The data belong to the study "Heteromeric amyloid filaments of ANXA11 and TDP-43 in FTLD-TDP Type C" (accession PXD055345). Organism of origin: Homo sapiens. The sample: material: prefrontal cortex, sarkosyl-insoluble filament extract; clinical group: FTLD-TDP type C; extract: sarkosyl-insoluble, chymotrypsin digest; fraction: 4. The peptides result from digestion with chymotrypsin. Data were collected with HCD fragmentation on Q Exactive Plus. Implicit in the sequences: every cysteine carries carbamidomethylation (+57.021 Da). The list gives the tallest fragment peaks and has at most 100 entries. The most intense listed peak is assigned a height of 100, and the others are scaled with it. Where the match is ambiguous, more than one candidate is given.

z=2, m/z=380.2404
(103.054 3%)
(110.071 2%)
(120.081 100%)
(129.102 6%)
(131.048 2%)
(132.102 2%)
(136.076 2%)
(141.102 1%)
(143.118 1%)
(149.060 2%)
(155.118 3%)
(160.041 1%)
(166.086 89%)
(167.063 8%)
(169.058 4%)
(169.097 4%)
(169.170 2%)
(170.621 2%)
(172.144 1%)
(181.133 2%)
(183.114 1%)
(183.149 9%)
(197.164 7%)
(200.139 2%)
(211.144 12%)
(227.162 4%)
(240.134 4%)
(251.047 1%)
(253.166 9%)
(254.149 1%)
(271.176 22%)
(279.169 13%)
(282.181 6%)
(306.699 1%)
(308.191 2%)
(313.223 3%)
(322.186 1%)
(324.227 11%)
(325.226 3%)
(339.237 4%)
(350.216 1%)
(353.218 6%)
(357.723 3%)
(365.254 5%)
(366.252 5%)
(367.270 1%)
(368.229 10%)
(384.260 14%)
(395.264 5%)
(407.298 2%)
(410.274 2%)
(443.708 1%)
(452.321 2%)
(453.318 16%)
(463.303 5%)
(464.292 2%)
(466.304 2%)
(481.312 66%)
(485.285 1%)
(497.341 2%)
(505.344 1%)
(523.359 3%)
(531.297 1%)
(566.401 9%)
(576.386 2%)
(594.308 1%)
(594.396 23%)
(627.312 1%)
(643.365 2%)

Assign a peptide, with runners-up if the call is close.
KAAPILF
Estimated confidence: highly likely, 90%

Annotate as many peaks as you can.
immonium F (120.081), int(AP-CO) (141.102), y1 (166.086), int(AP) (169.097), a2 (172.144), b2-NH3 (183.114), int(PI-CO) (183.149), b2 (200.139), int(PI) (211.144), int(AAP) (240.134), b3-H2O (253.166), b3-NH3 (254.149), b3 (271.176), y2 (279.169), int(API) (282.181), int(PIL) (324.227), b4-H2O (350.216), int(AAPI) (353.218), b4 (368.229), int(APIL) (395.264), a5 (453.318), b5-H2O (463.303), b5 (481.312), a6 (566.401), b6-H2O (576.386), b6 (594.396)

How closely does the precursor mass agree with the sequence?
The m/z calculates to 380.2418, so the error is -3.7 ppm.

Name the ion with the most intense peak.
mz=120.081; ion=immonium F; description=the immonium ion of phenylalanine

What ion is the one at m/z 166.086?
m/z 166.086 represents y1, namely the last residue (F), charge 1+.